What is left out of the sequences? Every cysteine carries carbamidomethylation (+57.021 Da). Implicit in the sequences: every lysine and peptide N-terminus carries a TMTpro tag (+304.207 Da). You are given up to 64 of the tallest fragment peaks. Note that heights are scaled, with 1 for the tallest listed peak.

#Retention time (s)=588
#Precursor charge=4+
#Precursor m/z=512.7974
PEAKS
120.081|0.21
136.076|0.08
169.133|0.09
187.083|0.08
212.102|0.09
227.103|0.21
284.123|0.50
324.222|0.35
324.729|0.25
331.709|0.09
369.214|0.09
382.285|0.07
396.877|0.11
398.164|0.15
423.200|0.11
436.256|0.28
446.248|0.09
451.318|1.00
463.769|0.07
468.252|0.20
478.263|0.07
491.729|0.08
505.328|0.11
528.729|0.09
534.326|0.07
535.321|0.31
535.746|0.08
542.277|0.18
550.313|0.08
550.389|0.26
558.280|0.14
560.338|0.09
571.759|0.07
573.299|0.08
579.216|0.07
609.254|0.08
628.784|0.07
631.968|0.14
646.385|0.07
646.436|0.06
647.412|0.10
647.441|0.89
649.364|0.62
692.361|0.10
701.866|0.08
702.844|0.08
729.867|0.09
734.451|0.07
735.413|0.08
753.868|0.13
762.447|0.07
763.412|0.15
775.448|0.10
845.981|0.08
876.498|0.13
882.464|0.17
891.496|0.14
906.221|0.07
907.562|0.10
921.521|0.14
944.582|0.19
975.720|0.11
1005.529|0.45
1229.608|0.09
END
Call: MVNIENPEGIPVK, almost certain, 99%
Modified residues: only the fixed ones | Formula: C79[13C]14H156N18[15N]4O26S | Calculated monoisotopic mass: 2047.1633 Da | Error: -1.4 ppm | Share of listed intensity explained: 51%
Peak labels: {"212.102": "int NP", "227.103": "int PE", "284.123": "int PEG", "324.222": "y3^2", "398.164": "int NPEG", "436.256": "b1", "451.318": "y1", "535.321": "b2", "550.389": "y2", "647.441": "y3", "649.364": "b3", "734.451": "a4", "762.447": "b4", "891.496": "b5", "1005.529": "b6"}

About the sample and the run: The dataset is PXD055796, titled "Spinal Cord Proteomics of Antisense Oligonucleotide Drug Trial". The biological material was derived from Homo sapiens. Sample conditions: run type: fraction series; material: spinal cord tissue; extract: high-pH reversed-phase peptide fraction; fraction: 87. The sample was digested using trypsin. Spectra were acquired by HCD fragmentation; the instrument was Orbitrap Astral.